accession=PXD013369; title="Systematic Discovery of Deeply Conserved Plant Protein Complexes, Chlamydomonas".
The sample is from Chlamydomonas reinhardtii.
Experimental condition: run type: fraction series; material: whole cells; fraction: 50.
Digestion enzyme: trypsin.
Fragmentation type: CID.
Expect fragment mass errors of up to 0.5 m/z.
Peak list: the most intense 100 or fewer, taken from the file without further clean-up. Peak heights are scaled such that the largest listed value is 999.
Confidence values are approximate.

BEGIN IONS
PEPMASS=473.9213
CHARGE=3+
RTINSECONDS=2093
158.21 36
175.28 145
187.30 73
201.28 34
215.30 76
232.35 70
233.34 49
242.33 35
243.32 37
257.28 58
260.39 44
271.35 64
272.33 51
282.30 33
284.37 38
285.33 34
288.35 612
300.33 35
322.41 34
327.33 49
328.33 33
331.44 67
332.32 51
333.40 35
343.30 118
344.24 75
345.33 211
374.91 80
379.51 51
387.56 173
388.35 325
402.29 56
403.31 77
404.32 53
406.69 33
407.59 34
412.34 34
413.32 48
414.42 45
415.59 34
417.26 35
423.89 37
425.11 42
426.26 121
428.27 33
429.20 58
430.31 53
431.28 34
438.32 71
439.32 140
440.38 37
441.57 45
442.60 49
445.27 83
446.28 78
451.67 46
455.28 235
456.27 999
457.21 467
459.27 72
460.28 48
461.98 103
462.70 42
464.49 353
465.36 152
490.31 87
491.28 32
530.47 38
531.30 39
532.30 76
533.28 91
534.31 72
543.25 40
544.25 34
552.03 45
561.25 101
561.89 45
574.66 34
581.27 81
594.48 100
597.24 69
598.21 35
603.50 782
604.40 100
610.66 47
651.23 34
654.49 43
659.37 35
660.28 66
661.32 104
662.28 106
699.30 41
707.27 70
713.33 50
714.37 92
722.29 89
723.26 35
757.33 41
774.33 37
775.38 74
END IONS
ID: TLTKVEEEFAPR
Probability: 0.95
Molecular formula: C63H102N16O21
Precursor mass error: +1.1 ppm
Neutral mass: 1418.742 Da
Peak annotations: y1 at 175.28, b2 at 215.30, a3 at 288.35, y3 at 343.30, b4-H2O at 426.26, y7^2 at 439.32, y4 at 490.31, y4 13C at 491.28, y10-H2O^2 at 594.48, y10^2 at 603.50